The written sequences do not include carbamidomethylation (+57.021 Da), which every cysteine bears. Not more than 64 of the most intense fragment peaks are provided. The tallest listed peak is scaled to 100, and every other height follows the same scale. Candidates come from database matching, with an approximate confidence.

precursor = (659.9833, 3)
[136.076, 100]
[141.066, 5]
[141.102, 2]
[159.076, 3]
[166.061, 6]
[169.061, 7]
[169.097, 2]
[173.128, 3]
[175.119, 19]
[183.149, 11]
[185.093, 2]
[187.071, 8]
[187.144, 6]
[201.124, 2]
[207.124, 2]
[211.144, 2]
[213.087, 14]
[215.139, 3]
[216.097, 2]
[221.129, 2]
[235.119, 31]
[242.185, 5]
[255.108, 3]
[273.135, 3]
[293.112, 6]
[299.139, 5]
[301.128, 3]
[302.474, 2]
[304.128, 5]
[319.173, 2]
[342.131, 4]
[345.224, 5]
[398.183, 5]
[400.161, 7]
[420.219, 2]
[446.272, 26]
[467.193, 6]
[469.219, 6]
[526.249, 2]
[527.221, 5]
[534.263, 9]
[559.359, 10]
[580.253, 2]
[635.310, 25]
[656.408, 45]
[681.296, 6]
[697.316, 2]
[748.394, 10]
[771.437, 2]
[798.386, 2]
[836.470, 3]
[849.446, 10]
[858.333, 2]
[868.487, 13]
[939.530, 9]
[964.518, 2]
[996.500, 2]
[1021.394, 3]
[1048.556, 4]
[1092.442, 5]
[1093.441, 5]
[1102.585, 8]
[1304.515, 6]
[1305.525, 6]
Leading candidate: EGYYEPHYAPDPLTAVR
Certainty: favoured
Runners-up: EGYYEPHYAPDPITAVR (outside chance)
Annotation (best match): y1 (175.12), y3 (345.22), y4 (446.27), y5 (559.36), y6 (656.41), y7 (771.44), y8 (868.49), y9 (939.53), y10 (1102.59), b2 (187.07), b2-H2O (169.06), b7-H2O (858.33), b8-H2O (1021.39), b9-H2O (1092.44), b11-H2O (1304.52), a2 (159.08), internal AP-CO (141.10), internal AP (169.10), internal PL-CO (183.15), internal PD-CO (185.09), internal LT-CO (187.14), internal PH-CO (207.12), internal PL (211.14), internal PD (213.09), internal LT (215.14), internal PH (235.12), internal HY-CO (273.14), internal YE (293.11), internal HY (301.13), internal PHY (398.18), internal PHYA (469.22), internal YEPH (527.22), internal PHYAPD (681.30), immonium Y (136.08), b9-H2O isotope (1093.44), b11-H2O isotope (1305.53)
Probable co-eluting peptide: LKPDELAGGTFTLTNTGSR (3+), giving b2 (242.19), y3 (319.17), y4 (420.22), y5 (534.26), y6 (635.31), y7 (748.39), y8 (849.45)

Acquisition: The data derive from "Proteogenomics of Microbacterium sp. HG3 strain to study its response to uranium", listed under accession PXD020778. organism=Microbacterium sp. Sample details: strain: HG3. The peptides come from proteins digested with trypsin. Data were collected on Q Exactive HF.